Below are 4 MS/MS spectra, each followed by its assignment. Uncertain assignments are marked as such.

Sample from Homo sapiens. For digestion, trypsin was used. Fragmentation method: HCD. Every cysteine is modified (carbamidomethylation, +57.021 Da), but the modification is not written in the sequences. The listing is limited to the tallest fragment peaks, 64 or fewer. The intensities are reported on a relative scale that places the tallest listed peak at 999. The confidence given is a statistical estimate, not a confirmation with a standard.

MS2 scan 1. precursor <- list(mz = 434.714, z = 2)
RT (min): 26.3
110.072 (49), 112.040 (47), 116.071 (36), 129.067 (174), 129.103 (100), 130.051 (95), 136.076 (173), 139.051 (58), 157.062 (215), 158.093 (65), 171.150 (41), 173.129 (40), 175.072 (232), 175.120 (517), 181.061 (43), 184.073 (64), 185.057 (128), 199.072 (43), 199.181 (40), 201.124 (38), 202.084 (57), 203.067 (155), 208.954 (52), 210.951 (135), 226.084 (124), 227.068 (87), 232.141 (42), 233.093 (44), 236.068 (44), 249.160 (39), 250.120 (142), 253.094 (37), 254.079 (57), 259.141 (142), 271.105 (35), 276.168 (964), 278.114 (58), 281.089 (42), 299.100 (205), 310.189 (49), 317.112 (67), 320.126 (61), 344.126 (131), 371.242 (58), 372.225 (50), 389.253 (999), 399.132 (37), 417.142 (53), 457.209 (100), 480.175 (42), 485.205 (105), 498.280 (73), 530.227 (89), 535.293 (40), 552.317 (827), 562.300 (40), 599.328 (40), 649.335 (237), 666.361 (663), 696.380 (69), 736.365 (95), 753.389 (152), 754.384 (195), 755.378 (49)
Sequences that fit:
- N(deam)SNYLTR | 99%
PTMs: deamidation on N1 | Theoretical neutral mass: 867.4086 Da | Share of listed intensity explained: 68% | From protein: Phospholipase B1, membrane-associated (PLB1, Q6P1J6) | Protein positions: 346-352 | Order not shown by the fragments: none
Ion assignments: 175.120: y1, 276.168: y2, 389.253: y3, 552.317: y4, 666.361: y5, 753.389: y6, 203.067: b2, 317.112: b3, 480.175: b4, 158.093: y1-NH3, 259.141: y2-NH3, 371.242: y3-H2O, 372.225: y3-NH3, 535.293: y4-NH3, 649.335: y5-NH3, 736.365: y6-NH3, 185.057: b2-H2O, 299.100: b3-H2O, 175.072: a2, 184.073: internal SN-H2O, 202.084: internal SN, 250.120: internal NY-CO, 278.114: internal NY, 136.076: immonium Y

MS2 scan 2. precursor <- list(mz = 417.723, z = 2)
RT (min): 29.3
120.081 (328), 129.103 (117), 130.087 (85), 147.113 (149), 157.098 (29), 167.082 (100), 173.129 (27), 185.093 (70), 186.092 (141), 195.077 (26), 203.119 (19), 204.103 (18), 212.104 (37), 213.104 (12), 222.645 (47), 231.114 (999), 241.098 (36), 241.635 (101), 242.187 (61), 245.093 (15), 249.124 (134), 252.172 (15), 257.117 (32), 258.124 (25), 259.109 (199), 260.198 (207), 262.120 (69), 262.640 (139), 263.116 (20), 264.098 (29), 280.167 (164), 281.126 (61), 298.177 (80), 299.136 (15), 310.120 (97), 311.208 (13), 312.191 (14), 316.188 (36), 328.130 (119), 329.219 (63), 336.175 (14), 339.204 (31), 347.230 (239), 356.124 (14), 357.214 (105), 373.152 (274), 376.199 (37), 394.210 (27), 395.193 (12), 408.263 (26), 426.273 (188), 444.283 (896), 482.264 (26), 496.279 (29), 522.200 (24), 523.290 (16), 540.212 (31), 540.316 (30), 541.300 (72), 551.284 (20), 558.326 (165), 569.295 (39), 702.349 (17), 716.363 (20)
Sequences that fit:
- EFNPSLK | 99%
PTMs: none | Theoretical neutral mass: 833.4283 Da | Share of listed intensity explained: 62% | From protein: Phospholipase B1, membrane-associated (PLB1, Q6P1J6) | Protein positions: 446-452 | Order not shown by the fragments: E1-F2
Ion assignments: 147.113: y1, 260.198: y2, 347.230: y3, 444.283: y4, 222.645: y4++, 558.326: y5, 129.103: y1-H2O, 130.087: y1-NH3, 242.187: y2-H2O, 329.219: y3-H2O, 426.273: y4-H2O, 540.316: y5-H2O, 541.300: y5-NH3, 259.109: b2-H2O, 373.152: b3-H2O, 249.124: a2, 157.098: internal PS-CO, 167.082: internal PS-H2O, 185.093: internal PS, 212.104: internal NP, 262.120: internal FN, 280.167: internal PSL-H2O, 281.126: internal NPS-H2O, 298.177: internal PSL, 299.136: internal NPS, 120.081: immonium F

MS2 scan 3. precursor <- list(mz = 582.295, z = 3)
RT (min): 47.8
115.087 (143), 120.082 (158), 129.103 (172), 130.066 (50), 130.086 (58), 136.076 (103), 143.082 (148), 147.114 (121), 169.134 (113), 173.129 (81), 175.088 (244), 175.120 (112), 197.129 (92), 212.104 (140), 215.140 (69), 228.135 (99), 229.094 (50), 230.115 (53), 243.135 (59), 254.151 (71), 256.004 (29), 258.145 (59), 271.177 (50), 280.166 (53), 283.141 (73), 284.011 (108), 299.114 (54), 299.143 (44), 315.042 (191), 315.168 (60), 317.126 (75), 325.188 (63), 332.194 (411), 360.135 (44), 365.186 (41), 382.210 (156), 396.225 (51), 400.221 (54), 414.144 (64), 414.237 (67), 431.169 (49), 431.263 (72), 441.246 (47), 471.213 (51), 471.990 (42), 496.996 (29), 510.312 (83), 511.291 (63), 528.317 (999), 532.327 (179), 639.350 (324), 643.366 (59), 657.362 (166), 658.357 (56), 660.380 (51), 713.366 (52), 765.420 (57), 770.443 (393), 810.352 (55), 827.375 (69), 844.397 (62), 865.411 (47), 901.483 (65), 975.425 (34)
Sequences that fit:
- AASALWNNM(ox)LEPVGQK | 80%
- AASALW(ox)NNMLEPVGQK | 20%
The site of the modification is ambiguous.
From protein: Phospholipase B1, membrane-associated (PLB1, Q6P1J6) | Protein positions: 664-679
Ion assignments for the first candidate: 147.114: y1, 332.194: y3, 431.263: y4, 528.317: y5, 657.362: y6, 770.443: y7, 143.082: b2, 230.115: b3, 414.237: b5, 129.103: y1-H2O, 130.086: y1-NH3, 258.145: y2-NH3, 315.168: y3-NH3, 511.291: y5-NH3, 639.350: y6-H2O, 212.104: b3-H2O, 283.141: b4-H2O, 396.225: b5-H2O, 115.087: a2, 169.134: internal PV-CO, 197.129: internal PV, 215.140: internal LE-CO, 229.094: internal NN, 243.135: internal LE, 254.151: internal PVG, 382.210: internal PVGQ

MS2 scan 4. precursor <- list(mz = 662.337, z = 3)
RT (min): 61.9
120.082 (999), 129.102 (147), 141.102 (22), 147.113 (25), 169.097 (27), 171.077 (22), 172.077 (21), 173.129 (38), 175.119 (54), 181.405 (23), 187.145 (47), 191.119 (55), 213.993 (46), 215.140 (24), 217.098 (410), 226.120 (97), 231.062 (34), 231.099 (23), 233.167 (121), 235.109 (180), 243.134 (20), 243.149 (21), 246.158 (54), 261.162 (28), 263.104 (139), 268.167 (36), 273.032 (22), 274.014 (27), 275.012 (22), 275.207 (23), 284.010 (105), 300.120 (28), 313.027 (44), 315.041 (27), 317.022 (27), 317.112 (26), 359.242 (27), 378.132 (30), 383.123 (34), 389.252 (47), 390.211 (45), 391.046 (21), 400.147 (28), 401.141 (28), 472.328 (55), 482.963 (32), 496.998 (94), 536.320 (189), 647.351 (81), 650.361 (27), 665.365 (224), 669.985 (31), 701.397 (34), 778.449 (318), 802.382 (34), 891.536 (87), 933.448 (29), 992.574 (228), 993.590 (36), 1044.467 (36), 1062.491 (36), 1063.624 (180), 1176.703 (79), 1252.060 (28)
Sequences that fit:
- FDDNSTELATLIEFNKK | 99%
PTMs: none | Theoretical neutral mass: 1983.9789 Da | Share of listed intensity explained: 61% | From protein: Phospholipase B1, membrane-associated (PLB1, Q6P1J6) | Protein positions: 587-603 | Order not shown by the fragments: F1-D2, N4-E7
Ion assignments: 147.113: y1, 275.207: y2, 389.252: y3, 536.320: y4, 665.365: y5, 778.449: y6, 891.536: y7, 992.574: y8, 1063.624: y9, 1176.703: y10, 263.104: b2, 378.132: b3, 129.102: y1-H2O, 647.351: y5-H2O, 235.109: a2, 187.145: internal TL-CO, 215.140: internal TL, 231.062: internal DD, 231.099: internal TE, 243.134: internal EL, 317.112: internal DNS, 120.082: immonium F